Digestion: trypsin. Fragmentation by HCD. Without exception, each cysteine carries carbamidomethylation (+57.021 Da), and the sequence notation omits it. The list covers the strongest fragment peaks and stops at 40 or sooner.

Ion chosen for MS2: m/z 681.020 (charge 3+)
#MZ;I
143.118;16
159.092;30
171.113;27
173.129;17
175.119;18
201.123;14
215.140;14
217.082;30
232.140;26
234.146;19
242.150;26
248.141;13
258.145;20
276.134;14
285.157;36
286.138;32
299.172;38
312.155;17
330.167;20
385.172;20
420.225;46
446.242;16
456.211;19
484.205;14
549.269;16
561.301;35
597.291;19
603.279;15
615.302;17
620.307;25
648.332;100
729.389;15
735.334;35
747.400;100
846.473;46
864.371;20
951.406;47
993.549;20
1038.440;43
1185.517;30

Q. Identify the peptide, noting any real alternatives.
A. AVQFFPTGEAFVVSSIEGR (secure, 99%)

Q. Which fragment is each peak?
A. [(143.118, "a2"), (171.113, "b2"), (173.129, "internal SI-28"), (175.119, "y1"), (201.123, "internal SI"), (232.140, "y2"), (248.141, "internal QF-28"), (276.134, "internal QF"), (299.172, "b3"), (312.155, "internal SIE-18"), (330.167, "internal SIE"), (385.172, "internal PTGE"), (446.242, "b4"), (456.211, "internal PTGEA"), (561.301, "y5"), (603.279, "internal PTGEAF"), (648.332, "y6"), (729.389, "y7-18"), (747.400, "y7"), (846.473, "y8")]

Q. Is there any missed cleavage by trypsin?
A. The peptide contains none.